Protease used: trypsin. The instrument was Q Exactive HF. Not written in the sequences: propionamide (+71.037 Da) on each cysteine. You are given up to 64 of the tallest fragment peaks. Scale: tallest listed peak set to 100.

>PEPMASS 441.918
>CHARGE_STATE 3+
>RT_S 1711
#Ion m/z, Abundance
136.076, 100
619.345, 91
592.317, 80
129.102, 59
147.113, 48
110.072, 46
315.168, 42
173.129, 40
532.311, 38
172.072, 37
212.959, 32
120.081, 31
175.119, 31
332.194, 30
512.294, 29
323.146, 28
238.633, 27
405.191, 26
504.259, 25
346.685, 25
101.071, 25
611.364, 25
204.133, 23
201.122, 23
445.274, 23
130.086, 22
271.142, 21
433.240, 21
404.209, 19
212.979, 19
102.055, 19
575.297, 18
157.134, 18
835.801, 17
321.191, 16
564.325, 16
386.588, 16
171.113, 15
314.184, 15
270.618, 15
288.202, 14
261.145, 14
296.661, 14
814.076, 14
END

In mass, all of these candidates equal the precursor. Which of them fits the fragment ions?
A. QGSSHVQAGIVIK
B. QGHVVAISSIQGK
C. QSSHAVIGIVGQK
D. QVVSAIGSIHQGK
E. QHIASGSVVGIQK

Option B.

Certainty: 99%
Annotated peaks:
mz,ion
147.113,y(1) +K
204.133,y(2) +G
332.194,y(3) +Q
445.274,y(4) +I
532.311,y(5) +S
619.345,y(6) +S
323.146,b(3) +QGH
261.145,b(5) 2+ +VV
592.317,b(6) +A
296.661,b(6) 2+
129.102,y(1)-H2O
130.086,y(1)-NH3
314.184,y(3)-H2O
315.168,y(3)-NH3
404.209,b(4)-H2O
405.191,b(4)-NH3
504.259,b(5)-NH3
575.297,b(6)-NH3
101.071,a(1)
564.325,a(6)
171.113,internal VA
173.129,internal IS-CO
201.122,internal IS
110.072,immonium H